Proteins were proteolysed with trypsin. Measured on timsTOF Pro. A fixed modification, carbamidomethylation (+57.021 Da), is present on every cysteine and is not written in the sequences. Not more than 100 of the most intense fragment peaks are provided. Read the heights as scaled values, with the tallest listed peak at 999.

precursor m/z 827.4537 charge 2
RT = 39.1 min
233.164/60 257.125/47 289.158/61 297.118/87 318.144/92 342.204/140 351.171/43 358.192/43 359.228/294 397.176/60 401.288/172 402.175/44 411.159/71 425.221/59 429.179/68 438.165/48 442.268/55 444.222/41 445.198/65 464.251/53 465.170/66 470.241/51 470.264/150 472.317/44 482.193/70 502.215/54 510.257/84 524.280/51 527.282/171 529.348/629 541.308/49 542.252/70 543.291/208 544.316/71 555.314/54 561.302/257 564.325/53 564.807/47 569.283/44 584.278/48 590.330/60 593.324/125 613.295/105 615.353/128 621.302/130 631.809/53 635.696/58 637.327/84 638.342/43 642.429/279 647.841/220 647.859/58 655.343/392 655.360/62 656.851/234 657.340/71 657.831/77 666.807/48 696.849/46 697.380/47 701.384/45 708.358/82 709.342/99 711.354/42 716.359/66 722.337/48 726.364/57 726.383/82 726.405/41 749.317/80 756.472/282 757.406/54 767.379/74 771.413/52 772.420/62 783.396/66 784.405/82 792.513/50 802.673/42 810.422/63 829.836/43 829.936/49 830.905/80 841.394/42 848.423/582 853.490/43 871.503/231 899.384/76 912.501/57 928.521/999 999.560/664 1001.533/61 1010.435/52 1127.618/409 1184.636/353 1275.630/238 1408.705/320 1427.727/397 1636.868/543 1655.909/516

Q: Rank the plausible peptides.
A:
  LLDQGQAGDNIGALIR: 0.99

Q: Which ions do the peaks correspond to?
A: 257.125 int GQA; 342.204 b3; 401.288 y3; 442.268 a4; 470.264 b4; 472.317 y4; 510.257 b5-NH3; 527.282 b5; 529.348 y5; 555.314 y11-H2O²⁺; 637.327 b6-H2O; 642.429 y6; 647.841 y13-H2O²⁺; 655.343 b6; 656.851 y13²⁺; 708.358 b7-H2O; 709.342 b7-NH3; 726.383 b7; 756.472 y7; 783.396 b8; 853.490 y8-H2O; 871.503 y8; 928.521 y9; 999.560 y10; 1127.618 y11; 1184.636 y12; 1427.727 y14

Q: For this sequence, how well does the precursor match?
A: Theoretical m/z 827.4496; mass error +5.0 ppm.